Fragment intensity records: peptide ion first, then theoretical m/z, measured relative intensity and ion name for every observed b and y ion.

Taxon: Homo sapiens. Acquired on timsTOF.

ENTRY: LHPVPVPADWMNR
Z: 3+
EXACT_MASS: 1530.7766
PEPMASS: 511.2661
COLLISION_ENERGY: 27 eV
# M/Z	abundance	assignment
251.15	17.0	b2
420.20	43.7	y3
445.20	34.1	y7^2+
447.27	57.0	b4
544.32	97.8	b5
606.28	58.5	y4
643.39	100.0	b6
721.31	95.6	y5
792.35	39.3	y6
889.40	35.5	y7
926.51	82.2	b9
988.47	26.7	y8

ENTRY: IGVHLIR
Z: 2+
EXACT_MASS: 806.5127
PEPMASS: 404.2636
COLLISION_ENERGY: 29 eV
# M/Z	abundance	assignment
288.20	60.3	y2
401.29	100.0	y3
407.24	93.0	b4
520.32	33.9	b5
538.35	72.5	y4
637.41	15.8	y5
694.44	85.4	y6

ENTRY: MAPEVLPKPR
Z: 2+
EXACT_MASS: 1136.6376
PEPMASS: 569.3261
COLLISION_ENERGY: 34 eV
# M/Z	abundance	assignment
272.17	9.8	y2
400.27	38.6	y3
429.18	16.4	b4
497.32	100.0	y4
528.25	17.0	b5
610.40	94.5	y5
709.47	48.5	y6
838.51	42.4	y7
935.57	26.9	y8
1006.60	9.8	y9

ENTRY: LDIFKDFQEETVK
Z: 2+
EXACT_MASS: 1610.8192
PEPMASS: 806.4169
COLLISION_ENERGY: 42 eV
# M/Z	abundance	assignment
246.18	100.0	y2
342.20	73.4	b3
347.23	11.4	y3
605.31	32.9	y5
732.39	87.4	b6
733.37	60.7	y6
879.46	59.5	b7
880.44	65.8	y7
995.47	40.5	y8
1007.52	72.2	b8
1123.56	64.6	y9
1136.56	54.4	b9
1270.63	78.5	y10
1383.72	39.2	y11

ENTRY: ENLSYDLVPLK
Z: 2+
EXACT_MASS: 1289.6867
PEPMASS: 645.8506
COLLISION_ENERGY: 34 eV
# M/Z	abundance	assignment
244.09	29.9	b2
357.18	14.8	b3
357.25	100.0	y3
444.21	20.8	b4
456.32	25.2	y4
569.40	18.8	y5
684.43	22.5	y6
722.30	22.5	b6
835.38	17.8	b7
847.49	66.5	y7
934.45	21.1	b8
934.52	31.9	y8
1047.61	19.1	y9